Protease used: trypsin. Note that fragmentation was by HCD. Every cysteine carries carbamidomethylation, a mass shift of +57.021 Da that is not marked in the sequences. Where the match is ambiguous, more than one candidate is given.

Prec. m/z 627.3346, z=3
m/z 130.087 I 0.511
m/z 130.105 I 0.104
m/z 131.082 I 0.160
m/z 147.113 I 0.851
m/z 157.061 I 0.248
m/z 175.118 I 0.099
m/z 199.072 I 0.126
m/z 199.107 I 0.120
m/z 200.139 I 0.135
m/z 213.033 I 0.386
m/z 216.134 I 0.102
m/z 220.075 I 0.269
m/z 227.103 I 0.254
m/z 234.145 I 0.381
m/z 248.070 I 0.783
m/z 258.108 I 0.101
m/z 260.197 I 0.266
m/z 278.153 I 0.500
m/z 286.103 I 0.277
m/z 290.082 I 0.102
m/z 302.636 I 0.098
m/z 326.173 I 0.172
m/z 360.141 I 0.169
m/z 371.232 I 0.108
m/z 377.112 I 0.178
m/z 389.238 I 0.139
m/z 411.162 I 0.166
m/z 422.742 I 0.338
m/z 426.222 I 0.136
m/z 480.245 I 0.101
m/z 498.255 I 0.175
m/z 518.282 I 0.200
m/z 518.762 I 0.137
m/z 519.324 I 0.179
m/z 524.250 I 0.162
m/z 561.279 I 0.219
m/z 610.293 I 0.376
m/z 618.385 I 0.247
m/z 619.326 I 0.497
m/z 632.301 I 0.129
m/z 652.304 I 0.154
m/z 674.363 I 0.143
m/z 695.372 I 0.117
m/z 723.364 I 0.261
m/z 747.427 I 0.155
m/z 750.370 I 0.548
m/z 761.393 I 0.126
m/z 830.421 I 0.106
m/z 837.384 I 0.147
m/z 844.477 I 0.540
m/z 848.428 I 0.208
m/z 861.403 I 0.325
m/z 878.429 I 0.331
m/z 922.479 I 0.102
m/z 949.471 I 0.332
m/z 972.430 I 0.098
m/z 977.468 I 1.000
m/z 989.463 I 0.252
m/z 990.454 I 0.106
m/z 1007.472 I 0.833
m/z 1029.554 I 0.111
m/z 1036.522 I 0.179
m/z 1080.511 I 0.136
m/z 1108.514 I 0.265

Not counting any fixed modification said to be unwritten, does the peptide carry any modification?
Modifications to report: none.

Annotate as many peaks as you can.
147.113 y1 +K, 234.145 y2 +S, 618.385 y6, 747.427 y7 +E, 844.477 y8 +P, 422.742 y8++, 1029.554 y10 +AN, 200.139 b2 +AK, 610.293 b6, 426.222 b8++ +IQ, 922.479 b9 +A, 1036.522 b10 +N, 518.762 b10++, 130.087 y1-NH3, 216.134 y2-H2O, 695.372 y13-H2O++, 723.364 b14-NH3++, 326.173 int PEV, 411.162 int DGTH, 498.255 int PEVTA

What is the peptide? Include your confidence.
AKDGTHIQANPEVTAISK
ID confidence: 0.99
Looks chimeric with: SCEQMTEELK (2+, m/z 627.77): 248.070 b2, 260.197 y2, 377.112 b3, 389.238 y3, 518.282 y4, 619.326 y5, 750.370 y6, 878.429 y7, 1007.472 y8